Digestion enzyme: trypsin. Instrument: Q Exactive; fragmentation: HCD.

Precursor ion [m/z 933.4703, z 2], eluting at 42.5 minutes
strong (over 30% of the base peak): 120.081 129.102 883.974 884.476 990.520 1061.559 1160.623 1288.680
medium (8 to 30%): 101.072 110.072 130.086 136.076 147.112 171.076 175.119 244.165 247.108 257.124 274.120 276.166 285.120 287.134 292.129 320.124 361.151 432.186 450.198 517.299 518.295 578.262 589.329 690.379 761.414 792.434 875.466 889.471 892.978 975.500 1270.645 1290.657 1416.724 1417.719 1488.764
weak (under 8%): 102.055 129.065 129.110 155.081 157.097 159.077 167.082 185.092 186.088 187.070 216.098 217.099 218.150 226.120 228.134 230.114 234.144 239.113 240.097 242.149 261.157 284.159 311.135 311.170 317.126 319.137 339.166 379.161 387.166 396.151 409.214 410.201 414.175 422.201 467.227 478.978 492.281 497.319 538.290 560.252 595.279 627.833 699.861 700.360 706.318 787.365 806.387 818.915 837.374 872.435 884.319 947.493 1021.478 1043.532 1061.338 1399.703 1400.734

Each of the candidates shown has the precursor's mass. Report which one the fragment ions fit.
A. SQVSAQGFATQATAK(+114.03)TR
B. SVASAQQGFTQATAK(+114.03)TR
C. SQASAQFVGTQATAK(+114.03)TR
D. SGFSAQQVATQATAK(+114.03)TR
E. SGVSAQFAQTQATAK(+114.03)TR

D, sequence SGFSAQQVATQATAK(+114.03)TR. Series b and y, matched ions: 10 for A, 8 for B, 10 for C, 16 for D and 8 for E.

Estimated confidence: 90%
Interpreted peaks:
101.072 → imm. Q
120.081 → imm. F
159.077 → int SA
175.119 → y1+
228.134 → int QV
230.114 → int TQ
257.124 → int QQ
274.120 → b3-H2O+
276.166 → y2+
287.134 → int SAQ
292.129 → b3+
361.151 → b4-H2O+
379.161 → b4+
422.201 → a5+
432.186 → b5-H2O+
450.198 → b5+
518.295 → y3+
578.262 → b6+
589.329 → y4+
690.379 → y5+
700.360 → y12-NH3++
706.318 → b7+
761.414 → y6+
787.365 → b8-H2O+
889.471 → y7+
990.520 → y8+
1061.559 → y9+
1160.623 → y10+
1288.680 → y11+
1399.703 → y12-NH3+